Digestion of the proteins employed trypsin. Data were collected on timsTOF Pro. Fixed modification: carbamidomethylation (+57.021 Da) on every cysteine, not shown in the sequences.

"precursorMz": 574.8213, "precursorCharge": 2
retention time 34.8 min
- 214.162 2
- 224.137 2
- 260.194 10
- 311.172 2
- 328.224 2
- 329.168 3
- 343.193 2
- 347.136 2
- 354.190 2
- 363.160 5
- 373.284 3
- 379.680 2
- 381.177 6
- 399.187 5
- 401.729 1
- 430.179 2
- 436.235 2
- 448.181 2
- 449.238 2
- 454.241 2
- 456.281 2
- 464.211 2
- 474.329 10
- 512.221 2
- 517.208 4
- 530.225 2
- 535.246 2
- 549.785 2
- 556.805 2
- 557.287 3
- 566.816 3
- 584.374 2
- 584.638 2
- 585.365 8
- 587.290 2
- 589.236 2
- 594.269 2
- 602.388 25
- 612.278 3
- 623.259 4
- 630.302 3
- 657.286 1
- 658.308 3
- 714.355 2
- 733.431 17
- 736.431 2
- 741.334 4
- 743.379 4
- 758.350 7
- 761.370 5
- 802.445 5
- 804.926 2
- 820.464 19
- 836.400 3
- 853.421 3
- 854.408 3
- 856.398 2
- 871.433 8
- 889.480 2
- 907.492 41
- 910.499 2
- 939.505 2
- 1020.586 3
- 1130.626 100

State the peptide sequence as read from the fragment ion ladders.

Since the precursor at m/z 574.8213 has charge 2+, its neutral mass is 1147.628 Da.

We read the y series from the C-terminus, starting from water plus a proton (19.018):
y2 260.194: +241.176 = a mass that would fit K + L/I
y3 373.284: +113.090 = L/I
y4 474.329: +101.045 = T
y5 602.388: +128.059 = Q
y6 733.431: +131.043 = M
y7 820.464: +87.033 = S
y8 907.492: +87.028 = S
y9 1020.586: +113.094 = L/I
Remainder from the last y ion to MH+: 128.05 = Q

Sequence with mass gaps: QLSSMQTL[gap 241.176]. Each L may be isoleucine.

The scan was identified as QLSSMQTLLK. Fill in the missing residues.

Gap 241.176 -> LK (241.179)
Peptide mass: 1147.627 Da (calculated).

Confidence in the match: 99%
Fragment matches:
260.194 → y2
373.284 → y3
474.329 → y4
602.388 → y5
733.431 → y6
820.464 → y7
907.492 → y8
454.241 → y8^2
1020.586 → y9
584.374 → y5-H2O
585.365 → y5-NH3
802.445 → y7-H2O
401.729 → y7-H2O^2
889.480 → y8-H2O
224.137 → b2-H2O
311.172 → b3-H2O
399.187 → b4-NH3
530.225 → b5-NH3
758.350 → b7-H2O
871.433 → b8-H2O
328.224 → internal TLL
347.136 → internal SMQ
456.281 → internal QTLL